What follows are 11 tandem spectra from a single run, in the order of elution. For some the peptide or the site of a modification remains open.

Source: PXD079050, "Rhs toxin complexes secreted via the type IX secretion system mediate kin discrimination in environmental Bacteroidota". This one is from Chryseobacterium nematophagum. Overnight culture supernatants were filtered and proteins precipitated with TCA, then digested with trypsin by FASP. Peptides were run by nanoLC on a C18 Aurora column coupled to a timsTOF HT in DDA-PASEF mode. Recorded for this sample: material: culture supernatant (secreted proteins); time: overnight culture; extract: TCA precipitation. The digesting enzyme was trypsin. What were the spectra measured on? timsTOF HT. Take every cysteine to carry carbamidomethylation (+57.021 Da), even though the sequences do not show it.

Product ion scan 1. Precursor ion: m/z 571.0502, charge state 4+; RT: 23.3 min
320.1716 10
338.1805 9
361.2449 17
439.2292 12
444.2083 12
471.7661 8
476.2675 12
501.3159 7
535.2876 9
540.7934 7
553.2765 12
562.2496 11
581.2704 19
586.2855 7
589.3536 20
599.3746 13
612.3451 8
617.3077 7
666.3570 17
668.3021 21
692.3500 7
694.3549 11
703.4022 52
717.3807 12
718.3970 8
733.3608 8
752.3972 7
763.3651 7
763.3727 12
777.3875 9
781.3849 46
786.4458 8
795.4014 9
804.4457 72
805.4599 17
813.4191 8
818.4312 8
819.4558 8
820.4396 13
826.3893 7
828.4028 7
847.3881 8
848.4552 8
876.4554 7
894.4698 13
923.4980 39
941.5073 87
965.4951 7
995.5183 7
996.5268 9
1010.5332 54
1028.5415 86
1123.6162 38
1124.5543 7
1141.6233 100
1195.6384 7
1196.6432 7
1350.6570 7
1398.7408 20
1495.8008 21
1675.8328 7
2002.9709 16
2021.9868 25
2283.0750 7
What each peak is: none
Potential peptides: unknown
Some peaks fit a peptide that may have been co-isolated: ISHTNIDLTK/2 at m/z 571.32, with 338.1805 = b3 | 361.2449 = y3 | 439.2292 = b4 | 553.2765 = b5 | 589.3536 = y5 | 666.3570 = b6 | 703.4022 = y6 | 781.3849 = b7 | 804.4457 = y7 | 894.4698 = b8 | 941.5073 = y8 | 995.5183 = b9 | 1028.5415 = y9

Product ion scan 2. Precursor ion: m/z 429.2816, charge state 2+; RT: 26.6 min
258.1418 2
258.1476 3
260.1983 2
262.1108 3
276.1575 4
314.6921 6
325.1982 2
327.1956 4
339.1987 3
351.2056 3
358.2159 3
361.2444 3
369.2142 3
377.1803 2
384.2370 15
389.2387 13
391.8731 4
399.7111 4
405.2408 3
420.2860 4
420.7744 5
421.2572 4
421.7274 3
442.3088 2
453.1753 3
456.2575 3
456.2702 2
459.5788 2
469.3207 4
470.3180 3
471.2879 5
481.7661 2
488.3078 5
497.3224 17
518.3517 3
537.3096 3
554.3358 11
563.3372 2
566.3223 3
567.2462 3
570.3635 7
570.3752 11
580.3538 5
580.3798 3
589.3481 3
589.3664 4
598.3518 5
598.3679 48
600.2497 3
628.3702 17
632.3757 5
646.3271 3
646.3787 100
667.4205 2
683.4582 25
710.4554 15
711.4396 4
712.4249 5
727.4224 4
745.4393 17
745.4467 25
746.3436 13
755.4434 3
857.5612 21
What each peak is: 260.1983 = y2 +LK | 361.2444 = y3 +T | 384.2370 = b3 +RNI | 497.3224 = b4 +L | 598.3679 = b5 +T | 711.4396 = b6 +L | 683.4582 = y6-H2O | 580.3538 = b5-H2O | 570.3752 = a5 | 420.7744 = prec-NH3 2+ | 857.5612 = prec
Potential peptides: {"RNILTLK": 0.30, "other": 0.70}

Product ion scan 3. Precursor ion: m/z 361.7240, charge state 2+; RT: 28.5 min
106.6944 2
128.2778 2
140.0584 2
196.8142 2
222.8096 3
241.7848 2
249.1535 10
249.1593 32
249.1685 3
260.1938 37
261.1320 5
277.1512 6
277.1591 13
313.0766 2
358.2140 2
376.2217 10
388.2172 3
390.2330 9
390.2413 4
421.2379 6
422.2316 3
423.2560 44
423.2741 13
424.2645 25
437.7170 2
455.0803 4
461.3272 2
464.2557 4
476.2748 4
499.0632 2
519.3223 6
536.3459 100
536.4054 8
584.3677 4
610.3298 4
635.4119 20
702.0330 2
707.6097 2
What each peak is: none
Potential peptides: not identified

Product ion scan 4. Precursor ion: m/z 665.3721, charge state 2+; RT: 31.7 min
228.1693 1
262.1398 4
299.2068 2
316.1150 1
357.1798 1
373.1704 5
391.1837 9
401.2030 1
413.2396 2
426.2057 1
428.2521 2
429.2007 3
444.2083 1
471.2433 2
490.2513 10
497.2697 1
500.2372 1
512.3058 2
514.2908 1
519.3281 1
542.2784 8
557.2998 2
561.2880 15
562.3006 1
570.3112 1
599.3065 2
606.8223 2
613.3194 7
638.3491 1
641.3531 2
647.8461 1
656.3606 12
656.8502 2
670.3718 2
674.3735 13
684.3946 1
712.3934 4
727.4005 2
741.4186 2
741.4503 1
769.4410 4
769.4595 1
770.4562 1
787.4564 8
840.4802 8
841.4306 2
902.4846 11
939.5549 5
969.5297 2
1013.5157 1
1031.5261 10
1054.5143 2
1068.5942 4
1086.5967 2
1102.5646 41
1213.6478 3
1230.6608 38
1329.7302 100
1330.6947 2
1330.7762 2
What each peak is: none
Potential peptides: not identified

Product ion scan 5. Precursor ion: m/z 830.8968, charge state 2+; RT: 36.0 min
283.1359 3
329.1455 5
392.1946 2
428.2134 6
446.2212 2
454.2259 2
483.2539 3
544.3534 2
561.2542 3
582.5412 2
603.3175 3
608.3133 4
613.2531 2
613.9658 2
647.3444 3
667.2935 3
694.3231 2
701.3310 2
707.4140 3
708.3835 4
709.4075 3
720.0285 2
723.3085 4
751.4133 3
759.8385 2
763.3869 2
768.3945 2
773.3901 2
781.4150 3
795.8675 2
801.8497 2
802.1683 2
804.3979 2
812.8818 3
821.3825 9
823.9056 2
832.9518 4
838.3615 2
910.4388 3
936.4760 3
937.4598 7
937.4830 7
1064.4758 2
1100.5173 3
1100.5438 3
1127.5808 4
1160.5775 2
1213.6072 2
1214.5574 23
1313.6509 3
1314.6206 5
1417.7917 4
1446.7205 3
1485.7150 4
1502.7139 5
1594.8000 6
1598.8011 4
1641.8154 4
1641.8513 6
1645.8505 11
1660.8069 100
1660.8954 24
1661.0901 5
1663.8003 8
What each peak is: none
Potential peptides: no reliable match

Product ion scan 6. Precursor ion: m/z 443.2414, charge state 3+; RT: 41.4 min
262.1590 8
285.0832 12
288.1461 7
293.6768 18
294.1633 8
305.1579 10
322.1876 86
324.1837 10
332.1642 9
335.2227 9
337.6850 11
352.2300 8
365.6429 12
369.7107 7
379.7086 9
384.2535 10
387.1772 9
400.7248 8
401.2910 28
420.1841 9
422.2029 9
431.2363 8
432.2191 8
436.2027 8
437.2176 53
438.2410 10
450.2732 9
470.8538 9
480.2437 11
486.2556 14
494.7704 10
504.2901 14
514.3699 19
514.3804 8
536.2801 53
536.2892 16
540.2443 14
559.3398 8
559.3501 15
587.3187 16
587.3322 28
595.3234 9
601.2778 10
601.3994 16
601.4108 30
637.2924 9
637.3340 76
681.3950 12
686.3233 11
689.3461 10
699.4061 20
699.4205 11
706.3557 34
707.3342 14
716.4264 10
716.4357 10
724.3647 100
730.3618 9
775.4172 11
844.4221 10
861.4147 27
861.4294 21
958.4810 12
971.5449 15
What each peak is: none
Potential peptides: no reliable match

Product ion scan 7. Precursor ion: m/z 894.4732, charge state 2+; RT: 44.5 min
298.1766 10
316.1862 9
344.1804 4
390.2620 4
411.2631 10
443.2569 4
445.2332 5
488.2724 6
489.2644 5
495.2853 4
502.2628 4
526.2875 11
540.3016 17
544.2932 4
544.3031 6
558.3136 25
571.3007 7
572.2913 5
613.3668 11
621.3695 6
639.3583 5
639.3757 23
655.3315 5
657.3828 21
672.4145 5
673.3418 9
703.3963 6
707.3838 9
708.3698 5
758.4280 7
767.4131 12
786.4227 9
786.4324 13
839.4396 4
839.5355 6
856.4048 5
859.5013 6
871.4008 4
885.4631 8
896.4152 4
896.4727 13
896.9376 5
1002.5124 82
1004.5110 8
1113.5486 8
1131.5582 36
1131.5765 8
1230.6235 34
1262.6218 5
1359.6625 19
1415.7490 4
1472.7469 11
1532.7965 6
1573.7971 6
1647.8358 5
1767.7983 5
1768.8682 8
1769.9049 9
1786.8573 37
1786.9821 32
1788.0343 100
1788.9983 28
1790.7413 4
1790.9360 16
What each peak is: none
Potential peptides: unidentified

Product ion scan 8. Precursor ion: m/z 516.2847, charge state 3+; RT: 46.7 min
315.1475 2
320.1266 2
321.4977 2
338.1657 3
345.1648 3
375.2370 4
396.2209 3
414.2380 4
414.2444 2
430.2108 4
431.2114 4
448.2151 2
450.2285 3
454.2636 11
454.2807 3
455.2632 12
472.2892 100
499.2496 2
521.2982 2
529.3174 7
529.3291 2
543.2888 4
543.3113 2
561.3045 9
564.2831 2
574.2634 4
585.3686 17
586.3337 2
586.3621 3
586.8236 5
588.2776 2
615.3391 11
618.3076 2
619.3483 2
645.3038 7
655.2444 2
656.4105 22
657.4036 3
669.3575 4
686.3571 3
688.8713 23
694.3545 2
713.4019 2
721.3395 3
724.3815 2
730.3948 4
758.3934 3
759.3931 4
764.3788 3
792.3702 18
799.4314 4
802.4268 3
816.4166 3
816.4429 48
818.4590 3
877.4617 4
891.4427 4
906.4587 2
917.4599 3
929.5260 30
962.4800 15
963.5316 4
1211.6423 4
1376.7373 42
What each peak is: none
Potential peptides: unassigned

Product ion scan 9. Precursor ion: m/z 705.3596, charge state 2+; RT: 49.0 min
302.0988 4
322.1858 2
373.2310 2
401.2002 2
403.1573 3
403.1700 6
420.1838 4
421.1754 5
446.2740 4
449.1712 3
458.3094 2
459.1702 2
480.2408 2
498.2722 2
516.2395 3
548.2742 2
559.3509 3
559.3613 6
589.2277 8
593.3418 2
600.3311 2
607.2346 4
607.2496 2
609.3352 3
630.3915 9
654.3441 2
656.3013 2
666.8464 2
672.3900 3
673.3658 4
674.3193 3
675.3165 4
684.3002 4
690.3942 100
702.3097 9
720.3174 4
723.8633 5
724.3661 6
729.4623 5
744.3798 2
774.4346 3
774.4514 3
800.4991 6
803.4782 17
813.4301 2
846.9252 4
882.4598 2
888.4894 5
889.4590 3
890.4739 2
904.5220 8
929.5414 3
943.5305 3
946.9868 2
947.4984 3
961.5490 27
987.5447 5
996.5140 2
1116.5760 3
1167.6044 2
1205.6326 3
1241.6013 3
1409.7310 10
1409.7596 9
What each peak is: none
Potential peptides: no peptide assigned
Some peaks fit a peptide that may have been co-isolated: IVGETGGKDFVIAHPSANVEAVATALVR/4 at m/z 706.14, with 458.3094 = y4 | 630.3915 = y6 | 729.4623 = y7 | 800.4991 = y8 | 929.5414 = y9

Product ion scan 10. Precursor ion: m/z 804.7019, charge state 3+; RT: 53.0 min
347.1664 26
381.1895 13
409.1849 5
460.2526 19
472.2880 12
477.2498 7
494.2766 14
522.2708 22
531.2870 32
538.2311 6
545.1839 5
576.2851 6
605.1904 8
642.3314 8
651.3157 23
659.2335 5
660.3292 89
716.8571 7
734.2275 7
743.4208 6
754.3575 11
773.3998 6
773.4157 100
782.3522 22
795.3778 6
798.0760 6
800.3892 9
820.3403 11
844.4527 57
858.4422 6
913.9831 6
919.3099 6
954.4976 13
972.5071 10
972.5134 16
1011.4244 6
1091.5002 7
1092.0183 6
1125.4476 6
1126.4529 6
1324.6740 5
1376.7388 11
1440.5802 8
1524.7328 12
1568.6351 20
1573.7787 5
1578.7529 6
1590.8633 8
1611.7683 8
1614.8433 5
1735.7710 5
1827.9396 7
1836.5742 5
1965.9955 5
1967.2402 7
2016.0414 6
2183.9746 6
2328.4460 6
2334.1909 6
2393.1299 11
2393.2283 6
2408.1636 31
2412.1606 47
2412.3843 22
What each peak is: none
Potential peptides: unassigned

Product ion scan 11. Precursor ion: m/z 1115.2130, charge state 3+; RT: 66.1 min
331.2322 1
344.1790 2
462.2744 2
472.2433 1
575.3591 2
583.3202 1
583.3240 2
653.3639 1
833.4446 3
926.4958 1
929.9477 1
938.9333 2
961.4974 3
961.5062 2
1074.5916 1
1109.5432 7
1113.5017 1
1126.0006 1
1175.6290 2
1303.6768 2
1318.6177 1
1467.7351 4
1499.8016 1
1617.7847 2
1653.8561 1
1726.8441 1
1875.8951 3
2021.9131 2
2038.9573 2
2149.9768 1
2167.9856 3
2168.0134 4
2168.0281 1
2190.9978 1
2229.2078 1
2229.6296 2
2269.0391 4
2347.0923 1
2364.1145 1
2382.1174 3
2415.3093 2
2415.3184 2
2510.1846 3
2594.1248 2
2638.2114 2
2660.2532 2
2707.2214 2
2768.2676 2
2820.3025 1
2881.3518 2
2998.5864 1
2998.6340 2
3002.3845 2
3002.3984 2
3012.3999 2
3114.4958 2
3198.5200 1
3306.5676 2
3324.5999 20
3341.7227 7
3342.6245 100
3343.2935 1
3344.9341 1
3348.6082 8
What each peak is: none
Potential peptides: unknown
Some peaks fit a peptide that may have been co-isolated: QVLDNLTMEKSDLEMQYETLQEELMALK/3 at m/z 1114.88, with 331.2322 = y3 | 462.2744 = y4 | 575.3591 = y5 | 833.4446 = y7 | 961.5062 = y8 | 1074.5916 = y9 | 1175.6290 = y10 | 1467.7351 = y12 | 1726.8441 = y14 | 2038.9573 = b17 | 2167.9856 = b18 | 2269.0391 = b19 | 2382.1174 = b20 | 2510.1846 = b21 | 2660.2532 = y22 | 2768.2676 = b23 | 2881.3518 = b24 | 3002.3984 = y25 | 3012.3999 = b25